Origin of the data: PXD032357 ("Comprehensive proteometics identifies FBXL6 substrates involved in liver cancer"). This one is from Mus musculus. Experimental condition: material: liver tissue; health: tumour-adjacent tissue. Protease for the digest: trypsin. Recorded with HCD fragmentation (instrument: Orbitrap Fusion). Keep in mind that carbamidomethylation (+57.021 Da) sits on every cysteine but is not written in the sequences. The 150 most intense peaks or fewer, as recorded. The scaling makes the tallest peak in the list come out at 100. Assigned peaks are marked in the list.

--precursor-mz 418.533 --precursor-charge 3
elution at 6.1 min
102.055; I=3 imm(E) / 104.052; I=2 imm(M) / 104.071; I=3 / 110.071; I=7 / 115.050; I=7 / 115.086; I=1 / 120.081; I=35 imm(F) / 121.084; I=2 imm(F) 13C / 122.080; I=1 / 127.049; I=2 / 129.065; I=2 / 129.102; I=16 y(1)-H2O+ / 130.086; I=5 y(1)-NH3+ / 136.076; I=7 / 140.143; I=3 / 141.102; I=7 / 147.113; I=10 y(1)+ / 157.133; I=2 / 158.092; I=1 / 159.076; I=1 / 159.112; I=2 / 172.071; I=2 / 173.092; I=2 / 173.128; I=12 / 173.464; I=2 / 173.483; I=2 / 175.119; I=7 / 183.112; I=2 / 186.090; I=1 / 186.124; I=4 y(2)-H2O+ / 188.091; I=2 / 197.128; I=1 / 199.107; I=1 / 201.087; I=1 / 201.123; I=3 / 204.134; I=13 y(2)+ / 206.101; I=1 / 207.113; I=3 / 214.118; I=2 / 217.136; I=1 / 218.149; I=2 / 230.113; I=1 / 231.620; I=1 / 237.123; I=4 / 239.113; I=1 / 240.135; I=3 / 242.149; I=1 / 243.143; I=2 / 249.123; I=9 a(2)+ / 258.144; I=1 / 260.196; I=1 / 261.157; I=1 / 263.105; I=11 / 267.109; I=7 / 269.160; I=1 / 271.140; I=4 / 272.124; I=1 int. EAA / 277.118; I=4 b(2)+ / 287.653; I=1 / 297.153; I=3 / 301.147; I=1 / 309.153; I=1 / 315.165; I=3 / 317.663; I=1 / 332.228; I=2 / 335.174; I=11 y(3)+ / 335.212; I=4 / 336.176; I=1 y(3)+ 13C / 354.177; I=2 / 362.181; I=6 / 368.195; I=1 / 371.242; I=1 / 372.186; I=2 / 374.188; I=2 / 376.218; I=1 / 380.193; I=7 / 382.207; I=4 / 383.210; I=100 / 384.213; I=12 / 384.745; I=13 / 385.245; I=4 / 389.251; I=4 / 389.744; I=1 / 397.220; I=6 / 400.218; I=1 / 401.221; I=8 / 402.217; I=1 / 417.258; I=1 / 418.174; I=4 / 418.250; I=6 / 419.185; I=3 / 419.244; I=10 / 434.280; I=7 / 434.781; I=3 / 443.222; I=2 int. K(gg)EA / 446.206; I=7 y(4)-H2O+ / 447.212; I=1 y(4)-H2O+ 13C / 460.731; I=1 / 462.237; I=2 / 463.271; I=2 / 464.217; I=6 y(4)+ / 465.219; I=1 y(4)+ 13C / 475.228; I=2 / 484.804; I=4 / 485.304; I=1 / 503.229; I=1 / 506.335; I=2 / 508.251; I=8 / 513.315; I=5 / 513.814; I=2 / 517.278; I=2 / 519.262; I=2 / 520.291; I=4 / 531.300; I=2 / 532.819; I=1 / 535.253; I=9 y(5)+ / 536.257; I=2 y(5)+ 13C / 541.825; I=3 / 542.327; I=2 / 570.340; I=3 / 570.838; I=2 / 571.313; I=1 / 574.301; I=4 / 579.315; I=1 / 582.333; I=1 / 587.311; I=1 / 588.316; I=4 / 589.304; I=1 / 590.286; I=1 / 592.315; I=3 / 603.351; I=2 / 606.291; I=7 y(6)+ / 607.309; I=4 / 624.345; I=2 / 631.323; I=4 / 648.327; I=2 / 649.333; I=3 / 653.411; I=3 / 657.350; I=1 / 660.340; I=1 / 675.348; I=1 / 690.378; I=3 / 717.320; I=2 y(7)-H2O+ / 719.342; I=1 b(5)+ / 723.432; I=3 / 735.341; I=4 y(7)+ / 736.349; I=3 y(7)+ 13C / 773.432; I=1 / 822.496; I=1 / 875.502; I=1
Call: FEK(gg)EAAEMGK 99%
Modifications: a diglycine remnant of ubiquitin on K3 | Monoisotopic mass: 1252.5758 Da | Share of listed intensity explained: 26% | Bonds covered: 8 of 9 | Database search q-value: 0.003 | Residues the ladder does not order: F1-E2